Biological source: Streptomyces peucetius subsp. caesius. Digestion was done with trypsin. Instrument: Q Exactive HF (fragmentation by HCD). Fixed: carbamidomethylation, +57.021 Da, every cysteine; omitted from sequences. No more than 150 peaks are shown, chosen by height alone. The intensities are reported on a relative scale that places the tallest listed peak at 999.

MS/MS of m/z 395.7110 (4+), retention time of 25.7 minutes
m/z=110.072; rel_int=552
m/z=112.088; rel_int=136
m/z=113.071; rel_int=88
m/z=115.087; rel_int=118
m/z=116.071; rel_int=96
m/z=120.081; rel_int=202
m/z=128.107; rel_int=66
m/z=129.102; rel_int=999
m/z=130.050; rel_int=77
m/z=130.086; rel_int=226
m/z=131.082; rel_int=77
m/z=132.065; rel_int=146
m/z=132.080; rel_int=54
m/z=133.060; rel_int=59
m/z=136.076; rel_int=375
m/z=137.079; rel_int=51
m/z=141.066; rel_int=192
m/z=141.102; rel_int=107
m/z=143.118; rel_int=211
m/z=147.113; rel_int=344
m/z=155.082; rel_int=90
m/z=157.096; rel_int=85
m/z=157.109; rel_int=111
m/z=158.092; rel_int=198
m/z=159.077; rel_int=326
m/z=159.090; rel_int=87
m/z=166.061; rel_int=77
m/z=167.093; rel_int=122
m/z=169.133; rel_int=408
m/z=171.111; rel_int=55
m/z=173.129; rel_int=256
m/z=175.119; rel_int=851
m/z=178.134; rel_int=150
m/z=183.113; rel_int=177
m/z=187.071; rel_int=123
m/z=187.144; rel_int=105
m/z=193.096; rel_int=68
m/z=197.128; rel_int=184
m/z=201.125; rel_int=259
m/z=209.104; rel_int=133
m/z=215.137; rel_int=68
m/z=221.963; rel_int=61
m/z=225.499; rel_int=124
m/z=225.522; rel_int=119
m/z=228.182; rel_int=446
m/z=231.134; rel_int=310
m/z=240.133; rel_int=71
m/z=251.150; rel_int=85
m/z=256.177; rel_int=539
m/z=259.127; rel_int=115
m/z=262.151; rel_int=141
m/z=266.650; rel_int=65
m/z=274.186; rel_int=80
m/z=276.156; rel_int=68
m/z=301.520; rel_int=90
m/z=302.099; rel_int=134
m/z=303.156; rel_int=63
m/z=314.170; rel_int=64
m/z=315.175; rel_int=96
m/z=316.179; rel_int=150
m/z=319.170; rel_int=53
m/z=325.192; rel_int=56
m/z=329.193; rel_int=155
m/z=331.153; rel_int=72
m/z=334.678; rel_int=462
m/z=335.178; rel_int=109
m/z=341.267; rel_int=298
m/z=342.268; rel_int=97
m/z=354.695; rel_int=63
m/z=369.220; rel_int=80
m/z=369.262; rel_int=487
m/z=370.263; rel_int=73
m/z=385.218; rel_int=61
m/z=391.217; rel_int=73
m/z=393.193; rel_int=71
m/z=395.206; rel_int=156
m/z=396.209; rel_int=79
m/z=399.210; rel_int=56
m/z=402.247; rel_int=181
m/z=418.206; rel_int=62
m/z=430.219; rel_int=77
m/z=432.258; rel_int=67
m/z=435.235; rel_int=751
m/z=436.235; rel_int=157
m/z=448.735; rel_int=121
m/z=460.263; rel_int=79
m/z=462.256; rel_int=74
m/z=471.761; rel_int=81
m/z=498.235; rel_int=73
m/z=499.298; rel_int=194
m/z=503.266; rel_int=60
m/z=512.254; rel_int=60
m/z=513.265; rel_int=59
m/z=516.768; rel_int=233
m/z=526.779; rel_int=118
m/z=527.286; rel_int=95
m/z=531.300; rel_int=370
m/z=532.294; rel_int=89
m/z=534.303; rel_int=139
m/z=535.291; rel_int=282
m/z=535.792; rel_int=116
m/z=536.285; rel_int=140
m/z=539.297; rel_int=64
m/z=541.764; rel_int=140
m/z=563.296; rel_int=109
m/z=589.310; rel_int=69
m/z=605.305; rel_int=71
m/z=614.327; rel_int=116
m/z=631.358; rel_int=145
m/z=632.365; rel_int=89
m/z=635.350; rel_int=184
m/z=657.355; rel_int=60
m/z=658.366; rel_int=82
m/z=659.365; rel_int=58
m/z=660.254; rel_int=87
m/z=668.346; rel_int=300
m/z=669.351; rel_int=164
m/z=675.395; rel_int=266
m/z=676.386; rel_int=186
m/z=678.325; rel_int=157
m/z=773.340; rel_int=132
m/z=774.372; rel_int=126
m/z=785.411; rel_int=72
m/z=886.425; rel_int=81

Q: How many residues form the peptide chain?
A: The peptide is 13 residues long.

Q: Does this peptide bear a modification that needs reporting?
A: Modifications to report: none.

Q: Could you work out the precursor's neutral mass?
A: A neutral mass of 1578.815 Da follows from (m/z − 1.00728) × 4.

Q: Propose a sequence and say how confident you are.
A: RVLEGEDLHEQVR
Estimated probability: 0.99

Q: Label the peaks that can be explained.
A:
m/z 175.119: y1
m/z 274.186: y2
m/z 402.247: y3
m/z 668.346: y5
m/z 334.678: y5^2+
m/z 391.217: y6^2+
m/z 448.735: y7^2+
m/z 541.764: y9^2+
m/z 256.177: b2
m/z 369.262: b3
m/z 157.109: y1-H2O
m/z 158.092: y1-NH3
m/z 385.218: y3-NH3
m/z 120.081: b2-NH3^2+
m/z 228.182: a2
m/z 341.267: a3
m/z 302.099: int. GED
m/z 110.072: immonium H
m/z 112.088: immonium R-NH3
m/z 335.178: y5^2+ 13C
m/z 342.268: a3 13C
m/z 370.263: b3 13C
m/z 669.351: y5 13C